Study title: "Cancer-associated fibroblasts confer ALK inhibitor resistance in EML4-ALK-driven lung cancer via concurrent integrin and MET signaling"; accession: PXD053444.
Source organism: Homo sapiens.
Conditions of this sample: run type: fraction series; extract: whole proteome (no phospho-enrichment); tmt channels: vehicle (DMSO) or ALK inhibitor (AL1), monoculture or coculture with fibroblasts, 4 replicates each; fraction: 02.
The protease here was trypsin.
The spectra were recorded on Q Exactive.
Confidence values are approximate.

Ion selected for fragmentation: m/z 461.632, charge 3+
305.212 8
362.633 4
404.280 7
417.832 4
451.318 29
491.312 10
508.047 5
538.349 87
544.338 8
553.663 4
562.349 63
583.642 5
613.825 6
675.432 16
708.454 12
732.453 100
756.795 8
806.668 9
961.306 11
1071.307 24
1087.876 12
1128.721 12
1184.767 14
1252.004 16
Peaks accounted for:
451.318: y1
538.349: y2
708.454: y4
404.280: b1
491.312: b2
562.349: b3
675.432: b4
732.453: b5
544.338: b3-H2O
305.212: tag ion
Assignment: (+304.21)-VSALGLSK(+304.21) (confidence 99%)
Formula: C50[13C]14H113N11[15N]4O17 | Monoisotopic mass: 1381.8790 Da | Bonds covered: 7 of 7 | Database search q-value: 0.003 | Taxon: Homo sapiens | Stretches of unproven order: none